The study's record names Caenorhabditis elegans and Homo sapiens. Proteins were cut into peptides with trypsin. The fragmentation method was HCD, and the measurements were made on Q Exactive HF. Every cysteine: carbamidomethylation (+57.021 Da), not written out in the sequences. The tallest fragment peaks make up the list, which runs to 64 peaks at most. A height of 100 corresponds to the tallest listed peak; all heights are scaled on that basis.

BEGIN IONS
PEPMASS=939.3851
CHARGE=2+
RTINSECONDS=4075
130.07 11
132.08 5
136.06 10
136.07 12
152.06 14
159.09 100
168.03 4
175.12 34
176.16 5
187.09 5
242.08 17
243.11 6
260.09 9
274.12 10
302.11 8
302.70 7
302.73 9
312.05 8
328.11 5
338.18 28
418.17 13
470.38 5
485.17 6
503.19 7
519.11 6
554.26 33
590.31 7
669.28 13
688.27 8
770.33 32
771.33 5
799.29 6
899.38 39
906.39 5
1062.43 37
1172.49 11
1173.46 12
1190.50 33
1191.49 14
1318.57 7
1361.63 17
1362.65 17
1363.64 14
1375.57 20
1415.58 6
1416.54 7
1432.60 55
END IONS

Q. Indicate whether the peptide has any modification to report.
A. No, none.

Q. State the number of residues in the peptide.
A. It contains 16 residues.

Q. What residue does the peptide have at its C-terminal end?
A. That is arginine (R).

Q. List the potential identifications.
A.
1. GSDWGGQQYETDSEYR, secure

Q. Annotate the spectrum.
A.
imm Y 136.07
imm W 159.09
y1 175.12
b3-H2O 242.08
internal GGQ 243.11
b3 260.09
internal DW-CO 274.12
internal DW 302.11
y2 338.18
b5-H2O 485.17
b5 503.19
y4 554.26
y5 669.28
b7 688.27
y6 770.33
b8-NH3 799.29
y7 899.38
y8 1062.43
y9-H2O 1172.49
y9-NH3 1173.46
y9 1190.50
b11-H2O 1191.49
y10 1318.57
y11 1375.57
y12-NH3 1415.58
y12 1432.60

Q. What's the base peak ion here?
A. Peak m/z 159.09 -> imm W: the immonium ion of tryptophan.

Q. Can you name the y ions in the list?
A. y1, y2, y4, y5, y6, y7, y8, y9, y10, y11 and y12.